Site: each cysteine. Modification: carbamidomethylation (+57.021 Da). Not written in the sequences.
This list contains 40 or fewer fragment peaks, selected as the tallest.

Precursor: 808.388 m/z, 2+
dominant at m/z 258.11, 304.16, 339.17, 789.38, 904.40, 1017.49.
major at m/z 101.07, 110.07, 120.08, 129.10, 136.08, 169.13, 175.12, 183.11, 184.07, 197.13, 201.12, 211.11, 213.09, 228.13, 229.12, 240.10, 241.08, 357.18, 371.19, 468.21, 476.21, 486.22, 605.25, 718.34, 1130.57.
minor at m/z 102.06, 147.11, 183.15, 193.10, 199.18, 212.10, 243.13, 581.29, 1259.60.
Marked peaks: {"Q immonium": 101.07, "a1": 102.06, "y1": 175.12, "a2": 201.12, "b2-H2O": 211.11, "internal VQ": 228.13, "b2": 229.12, "internal QE-H2O": 240.10, "internal EI": 243.13, "internal QE": 258.11, "y2": 304.16, "b3-H2O": 339.17, "b3": 357.18, "internal QEI": 371.19, "b4-H2O": 468.21, "y4": 476.21, "b4": 486.22, "b5-H2O": 581.29, "y5": 605.25, "y6": 718.34, "y7": 789.38, "y8": 904.40, "y9": 1017.49, "y10": 1130.57, "y11": 1259.60}
Candidate sequences: {"EVQEILDALEGDER": "90%"}
Modified residues: none
Calculated monoisotopic mass: 1614.7737 Da
Share of listed intensity explained: 71%
Bond coverage: 11 of 13
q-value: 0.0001
Protein: Small ribosomal subunit protein mS27 (mrp13, Q7RYW7)
Organism: Neurospora crassa

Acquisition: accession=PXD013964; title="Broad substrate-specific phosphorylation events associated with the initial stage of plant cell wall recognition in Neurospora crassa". Material from Neurospora crassa was analysed. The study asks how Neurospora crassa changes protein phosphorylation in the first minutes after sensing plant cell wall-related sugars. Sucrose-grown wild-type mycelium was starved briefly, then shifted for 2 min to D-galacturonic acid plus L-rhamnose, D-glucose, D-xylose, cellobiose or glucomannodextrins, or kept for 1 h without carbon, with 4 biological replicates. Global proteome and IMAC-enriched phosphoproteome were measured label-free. Conditions of this sample: strain: FGSC 2489; genotype: wild type; medium: Vogel's salts, pre-grown on 2% sucrose; treatment: D-xylose; dose: 2 mM; time: 2 minute. Cleavage enzyme: trypsin. Instrument used: Q Exactive.